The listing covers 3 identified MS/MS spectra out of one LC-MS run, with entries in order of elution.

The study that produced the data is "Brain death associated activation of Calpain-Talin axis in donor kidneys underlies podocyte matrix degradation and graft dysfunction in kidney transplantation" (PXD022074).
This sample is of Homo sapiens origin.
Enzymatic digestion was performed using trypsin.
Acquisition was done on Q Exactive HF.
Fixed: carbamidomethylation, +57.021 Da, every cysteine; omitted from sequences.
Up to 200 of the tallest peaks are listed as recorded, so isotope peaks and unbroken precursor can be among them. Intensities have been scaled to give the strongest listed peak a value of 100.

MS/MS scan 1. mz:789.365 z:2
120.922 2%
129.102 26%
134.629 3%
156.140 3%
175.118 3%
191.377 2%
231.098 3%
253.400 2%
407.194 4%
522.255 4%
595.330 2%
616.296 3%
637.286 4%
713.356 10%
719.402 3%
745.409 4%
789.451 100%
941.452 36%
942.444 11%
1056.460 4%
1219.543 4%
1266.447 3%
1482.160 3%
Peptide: TEKYDPMPPESQR (almost certain)
Modified residues: none; Monoisotopic mass: 1576.7192 Da; Organism: Homo sapiens; Precursor neutral mass: 1576.715 Da
Matched peaks: 175.12: y1, 616.30: y5, 713.36: y6, 941.45: y8, 1056.46: y9, 1219.54: y10, 231.10: b2, 522.26: b4, 637.29: b5, 407.19: internal KYD

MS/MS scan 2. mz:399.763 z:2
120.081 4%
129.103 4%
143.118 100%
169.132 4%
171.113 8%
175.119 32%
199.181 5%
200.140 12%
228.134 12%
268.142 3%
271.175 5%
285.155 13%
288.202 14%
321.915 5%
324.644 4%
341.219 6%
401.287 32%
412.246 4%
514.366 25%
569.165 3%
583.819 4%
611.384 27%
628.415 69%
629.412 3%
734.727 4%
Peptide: GLNLLIR (highly likely)
Modified residues: none; Monoisotopic mass: 797.5123 Da; Organism: Homo sapiens; Precursor neutral mass: 797.511 Da
Matched peaks: 175.12: y1, 288.20: y2, 514.37: y4, 628.42: y5, 171.11: b2, 285.16: b3, 271.18: y2-NH3, 611.38: y5-NH3, 143.12: a2, 200.14: internal LN-CO, 228.13: internal LN, 341.22: internal LNL

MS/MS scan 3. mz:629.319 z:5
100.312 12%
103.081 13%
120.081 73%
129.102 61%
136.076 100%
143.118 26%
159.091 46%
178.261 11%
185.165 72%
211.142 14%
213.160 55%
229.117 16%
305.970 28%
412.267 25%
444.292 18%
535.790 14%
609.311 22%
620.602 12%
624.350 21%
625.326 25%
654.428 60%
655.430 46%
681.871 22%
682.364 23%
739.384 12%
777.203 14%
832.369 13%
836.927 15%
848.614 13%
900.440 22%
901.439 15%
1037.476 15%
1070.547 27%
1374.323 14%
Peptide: VLLDAVCNHLNLVEGDYFGLEFPDHKK (highly likely)
Modified residues: only the fixed ones; Monoisotopic mass: 3141.5594 Da; Organism: Homo sapiens; Precursor neutral mass: 3141.559 Da
Matched peaks: 412.27: y3, 624.35: y5, 900.44: y7, 1070.55: y9, 535.79: y9^2, 609.31: y10^2, 213.16: b2, 625.33: b11^2, 681.87: b12^2, 129.10: y1-H2O, 185.17: a2, 229.12: internal LD, 120.08: F immonium, 136.08: Y immonium, 901.44: y7 13C